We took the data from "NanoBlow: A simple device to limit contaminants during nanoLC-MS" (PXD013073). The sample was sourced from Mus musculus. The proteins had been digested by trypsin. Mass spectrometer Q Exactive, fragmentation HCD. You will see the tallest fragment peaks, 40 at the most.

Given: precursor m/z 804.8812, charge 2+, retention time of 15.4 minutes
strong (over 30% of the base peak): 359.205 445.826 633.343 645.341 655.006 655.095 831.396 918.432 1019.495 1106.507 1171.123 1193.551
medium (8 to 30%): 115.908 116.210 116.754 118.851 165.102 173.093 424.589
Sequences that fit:
1. ATVGSSSTSGEGTQPSR (confidence 99%)
Modifications: none
Monoisotopic mass: 1607.7387 Da
Error: +5.7 ppm
Explained intensity: 57%
Cleavages seen: 8 of 16
Protein match: Ubiquilin-2 (Ubqln2, Q9QZM0)
Position in protein: 304-320
Protein's organism: Mus musculus
Measured neutral mass: 1607.748 Da
Termini: one end was not made by the enzyme
Order taken from the database: A1-T2, V3-S5, G10-E11, G12-Q14, P15-R17
Assignments:
- 173.093: b2
- 359.205: y3
- 645.341: y6
- 831.396: y8
- 918.432: y9
- 1019.495: y10
- 1106.507: y11
- 1193.551: y12